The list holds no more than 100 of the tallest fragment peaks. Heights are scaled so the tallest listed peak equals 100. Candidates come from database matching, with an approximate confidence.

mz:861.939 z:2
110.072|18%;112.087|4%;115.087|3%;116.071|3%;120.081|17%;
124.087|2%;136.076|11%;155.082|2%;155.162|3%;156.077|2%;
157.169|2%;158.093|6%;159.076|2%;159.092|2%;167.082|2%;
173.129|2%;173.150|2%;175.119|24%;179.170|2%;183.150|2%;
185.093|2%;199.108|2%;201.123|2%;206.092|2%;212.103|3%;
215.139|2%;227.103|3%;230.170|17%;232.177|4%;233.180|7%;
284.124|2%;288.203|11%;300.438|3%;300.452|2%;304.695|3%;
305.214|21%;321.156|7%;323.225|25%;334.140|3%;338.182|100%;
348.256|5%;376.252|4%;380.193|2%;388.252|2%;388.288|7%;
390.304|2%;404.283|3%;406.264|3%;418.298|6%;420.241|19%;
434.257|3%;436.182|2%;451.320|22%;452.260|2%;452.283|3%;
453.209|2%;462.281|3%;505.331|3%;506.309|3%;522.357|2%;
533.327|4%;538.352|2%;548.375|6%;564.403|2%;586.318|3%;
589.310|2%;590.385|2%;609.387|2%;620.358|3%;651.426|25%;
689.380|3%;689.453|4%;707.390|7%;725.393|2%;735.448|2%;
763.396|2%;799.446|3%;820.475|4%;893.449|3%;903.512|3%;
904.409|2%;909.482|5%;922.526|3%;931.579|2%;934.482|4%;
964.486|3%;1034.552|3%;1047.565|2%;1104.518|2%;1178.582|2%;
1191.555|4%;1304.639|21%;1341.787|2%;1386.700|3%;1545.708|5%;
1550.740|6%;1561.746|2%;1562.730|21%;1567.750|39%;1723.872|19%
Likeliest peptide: [TMTpro]-DISSITMFADYR
Probability: 99%
Mods: a TMTpro tag on the N-terminus; Share of listed intensity explained: 37%; Taxon: Homo sapiens
Fragment assignments:
112.09: imm(R-NH3)
120.08: imm(F)
136.08: imm(Y)
158.09: y1-NH3
175.12: y1
305.21: whole tag
321.16: y2-NH3
334.14: FAD internal
338.18: y2
420.24: b1
436.18: y3-NH3
453.21: y3
505.33: a2
533.33: b2
620.36: b3
689.38: b4-H2O
707.39: b4
820.48: b5
903.51: b6-H2O
1034.55: b7-H2O

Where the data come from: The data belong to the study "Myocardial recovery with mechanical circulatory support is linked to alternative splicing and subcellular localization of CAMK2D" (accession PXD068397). Organism: Homo sapiens. The peptides come from proteins digested with trypsin. Analysis was carried out on Q Exactive HF-X. Note that fragments of known charge are reported as if singly charged.